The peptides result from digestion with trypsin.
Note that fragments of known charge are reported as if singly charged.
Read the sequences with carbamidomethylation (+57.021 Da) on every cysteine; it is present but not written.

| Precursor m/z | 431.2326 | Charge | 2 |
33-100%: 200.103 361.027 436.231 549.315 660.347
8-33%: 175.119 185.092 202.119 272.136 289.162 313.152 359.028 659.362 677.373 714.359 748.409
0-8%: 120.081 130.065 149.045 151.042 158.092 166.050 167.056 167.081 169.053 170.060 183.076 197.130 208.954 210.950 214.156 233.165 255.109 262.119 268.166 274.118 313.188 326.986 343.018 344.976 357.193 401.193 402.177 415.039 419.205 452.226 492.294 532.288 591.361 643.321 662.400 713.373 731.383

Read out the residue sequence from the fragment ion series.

Neutral precursor mass: 860.451 Da, from m/z 431.2326 at charge 2+.

y ladder as read from the C-terminus, with water plus a proton (19.018) as the base:
y1 175.119: +156.101 = R
y2 289.162: +114.043 = N
y3 436.231: +147.069 = F
y4 549.315: +113.084 = L/I
y5 677.373: +128.058 = Q
y6 748.409: +71.036 = A
What is left from the last y ion to MH+: 113.05 = A with the terminal +42.01

b ladder as read from the N-terminus, with a proton (1.007) as the base:
b2 185.092: +184.085 = a gap (could be P + S, in either order)
b3 313.152: +128.060 = Q

Answer: the peptide is [+42.0106]-AAQLFNR, with calculated mass 860.450 Da. The ladders do not distinguish L from I.

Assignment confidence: 0.99
Peak labels: imm F at 120.081, y1-NH3 at 158.092, b2-H2O at 167.081, y1 at 175.119, b2 at 185.092, int(AQ) at 200.103, int(FN) at 262.119, y2-NH3 at 272.136, y2 at 289.162, b3 at 313.152, int(AQL) at 313.188, y3-NH3 at 419.205, y3 at 436.231, y4-NH3 at 532.288, y4 at 549.315, y5-NH3 at 660.347, y5 at 677.373, y6-NH3 at 731.383, y6 at 748.409